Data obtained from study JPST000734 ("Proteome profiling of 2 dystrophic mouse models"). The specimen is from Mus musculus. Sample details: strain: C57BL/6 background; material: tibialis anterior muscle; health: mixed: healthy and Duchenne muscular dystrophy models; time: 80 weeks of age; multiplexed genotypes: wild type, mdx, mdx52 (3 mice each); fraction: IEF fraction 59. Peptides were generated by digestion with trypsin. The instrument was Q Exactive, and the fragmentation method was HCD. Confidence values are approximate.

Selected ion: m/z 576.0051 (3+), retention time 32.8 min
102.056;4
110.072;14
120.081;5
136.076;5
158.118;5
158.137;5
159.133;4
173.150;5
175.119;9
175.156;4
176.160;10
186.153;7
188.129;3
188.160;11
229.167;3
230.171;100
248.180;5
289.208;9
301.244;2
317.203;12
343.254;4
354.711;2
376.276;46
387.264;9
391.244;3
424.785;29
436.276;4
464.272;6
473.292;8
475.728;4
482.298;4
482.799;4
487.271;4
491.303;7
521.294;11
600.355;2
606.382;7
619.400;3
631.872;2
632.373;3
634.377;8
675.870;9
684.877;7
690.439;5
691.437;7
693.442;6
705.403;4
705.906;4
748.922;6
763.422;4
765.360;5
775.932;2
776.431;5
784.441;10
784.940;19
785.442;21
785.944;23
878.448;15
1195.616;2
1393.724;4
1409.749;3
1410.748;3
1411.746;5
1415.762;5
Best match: (+229.16)-SFGIEDK(+229.16)DK(+229.16), high
PTMs: a TMT 6/10/11-plex tag on the N-terminus, a TMT 6/10/11-plex tag on K7 and a TMT 6/10/11-plex tag on K9
Calculated monoisotopic mass: 1724.9917 Da
Matched intensity: 54%
Bond coverage: 8 of 8
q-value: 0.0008
Taxon: Mus musculus
Precursor neutral mass: 1724.993 Da
Annotation:
102.056;4 Imm-E
110.072;14 ?
120.081;5 Imm-F
136.076;5 ?
158.118;5 ?
158.137;5 ?
159.133;4 ?
173.150;5 ?
175.119;9 ?
175.156;4 ?
176.160;10 ?
186.153;7 ?
188.129;3 ?
188.160;11 ?
229.167;3 ?
230.171;100 cleaved tag
248.180;5 ?
289.208;9 a1
301.244;2 ?
317.203;12 b1
343.254;4 ?
354.711;2 ?
376.276;46 y1
387.264;9 ?
391.244;3 ?
424.785;29 y3^2+
436.276;4 a2
464.272;6 b2
473.292;8 y2-18
475.728;4 ?
482.298;4 y4^2+
482.799;4 y4^2+ 13C
487.271;4 ?
491.303;7 y2
521.294;11 b3
600.355;2 ?
606.382;7 a4
619.400;3 ?
631.872;2 y7^2+
632.373;3 ?
634.377;8 b4
675.870;9 b8^2+
684.877;7 ?
690.439;5 ?
691.437;7 ?
693.442;6 ?
705.403;4 y8^2+
705.906;4 y8^2+ 13C
748.922;6 ?
763.422;4 b5
765.360;5 ?
775.932;2 ?
776.431;5 ?
784.441;10 ?
784.940;19 ?
785.442;21 ?
785.944;23 ?
878.448;15 b6
1195.616;2 ?
1393.724;4 ?
1409.749;3 ?
1410.748;3 ?
1411.746;5 ?
1415.762;5 ?